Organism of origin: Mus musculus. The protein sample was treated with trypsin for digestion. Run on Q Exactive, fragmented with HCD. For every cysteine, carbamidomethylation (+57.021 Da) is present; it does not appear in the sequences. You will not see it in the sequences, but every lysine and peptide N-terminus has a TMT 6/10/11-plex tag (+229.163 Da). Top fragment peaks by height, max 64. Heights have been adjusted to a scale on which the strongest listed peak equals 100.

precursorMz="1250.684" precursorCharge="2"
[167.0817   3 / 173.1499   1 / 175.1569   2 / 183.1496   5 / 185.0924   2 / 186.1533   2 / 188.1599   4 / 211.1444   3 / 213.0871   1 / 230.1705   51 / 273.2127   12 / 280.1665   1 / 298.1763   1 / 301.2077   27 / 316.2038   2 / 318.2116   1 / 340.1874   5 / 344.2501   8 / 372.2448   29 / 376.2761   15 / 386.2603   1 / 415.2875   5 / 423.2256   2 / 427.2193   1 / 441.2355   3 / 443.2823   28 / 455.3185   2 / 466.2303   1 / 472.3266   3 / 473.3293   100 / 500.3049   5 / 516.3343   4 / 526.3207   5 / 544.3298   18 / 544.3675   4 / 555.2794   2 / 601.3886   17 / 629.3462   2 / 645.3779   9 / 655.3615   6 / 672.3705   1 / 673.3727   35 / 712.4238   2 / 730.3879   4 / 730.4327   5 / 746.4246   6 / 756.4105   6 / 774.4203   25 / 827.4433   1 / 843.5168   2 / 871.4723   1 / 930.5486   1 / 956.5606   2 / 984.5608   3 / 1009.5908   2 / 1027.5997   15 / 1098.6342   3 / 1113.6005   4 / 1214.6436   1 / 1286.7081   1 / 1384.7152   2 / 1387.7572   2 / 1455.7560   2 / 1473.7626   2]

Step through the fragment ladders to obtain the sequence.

The 2+ precursor at m/z 1250.684 corresponds to a neutral mass of 2499.353 Da.

y series, read from the C-terminus, starting from water plus a proton (19.018):
y1 376.2761: +357.2583 = K(+229.16)
y2 473.3293: +97.0532 = P
y3 544.3675: +71.0382 = A
y4 601.3886: +57.0211 = G
y5 730.4327: +129.0441 = E
y6 843.5168: +113.0841 = L/I
y7 930.5486: +87.0318 = S
y8 1027.5997: +97.0511 = P
y9 1098.6342: +71.0345 = A
y11 1286.7081: +188.0739 = a gap that could be G + M, or S + T
y12 1387.7572: +101.0491 = T
Taking the last y ion from MH+ leaves 1112.60 = a gap of unknown composition

In the b series, reading runs from the N-terminus and begins at a proton (1.007):
b1 301.2077: +300.2004 = A with the terminal +229.16
b2 372.2448: +71.0371 = A
b3 443.2823: +71.0375 = A
b4 544.3298: +101.0475 = T
b5 673.3727: +129.0429 = E
b6 774.4203: +101.0476 = T
b7 871.4723: +97.0520 = P
b8 984.5608: +113.0885 = L/I
b9 1113.6005: +129.0397 = E
b10 1214.6436: +101.0431 = T
b? 1473.7626: +259.1190 = a gap that could be C(+57.02) + V, or M + Q

The steps fix AAATETPLET(188.0739 Da)APSLEGAPK, where a mass stands for residues that they leave open. L stands for leucine or isoleucine, which have the same mass.

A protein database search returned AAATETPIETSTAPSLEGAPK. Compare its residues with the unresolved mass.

188.0739 Da is ST, whose residues add up to 188.080.
The whole peptide comes to 2499.347 Da, against 2499.353 measured.

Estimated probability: 99%
Peak assignments: 473.3293 -> y2+; 230.1705 -> intact tag; 673.3727 -> b5+; 372.2448 -> b2+; 443.2823 -> b3+; 301.2077 -> b1+; 774.4203 -> b6+; 544.3298 -> b4+; 601.3886 -> y4+; 1027.5997 -> y8+; 376.2761 -> y1+; 273.2127 -> a1+; 645.3779 -> a5+; 344.2501 -> a2+; 746.4246 -> a6+; 655.3615 -> b5-H2O+; 756.4105 -> b6-H2O+; 183.1496 -> internal PI-CO; 415.2875 -> a3+; 526.3207 -> b4-H2O+; 340.1874 -> internal PIE; 730.4327 -> y5+; 544.3675 -> y3+; 516.3343 -> a4+; 1113.6005 -> b9+; 211.1444 -> internal PI; 984.5608 -> b8+; 167.0817 -> internal PS-H2O; 1098.6342 -> y9+; 441.2355 -> internal ETPI; 455.3185 -> y2-H2O+; 843.5168 -> y6+; 712.4238 -> y5-H2O+; 555.2794 -> internal PSLEGA; 1473.7626 -> b13+; 1387.7572 -> y12+; 185.0924 -> internal PS; 1455.7560 -> b13-H2O+; 1384.7152 -> b12-H2O+; 1009.5908 -> y8-H2O+; 956.5606 -> a8+; 871.4723 -> b7+; 427.2193 -> internal PSLE; 298.1763 -> internal PSL; 1214.6436 -> b10+; 1286.7081 -> y11+; 930.5486 -> y7+; 280.1665 -> internal PSL-H2O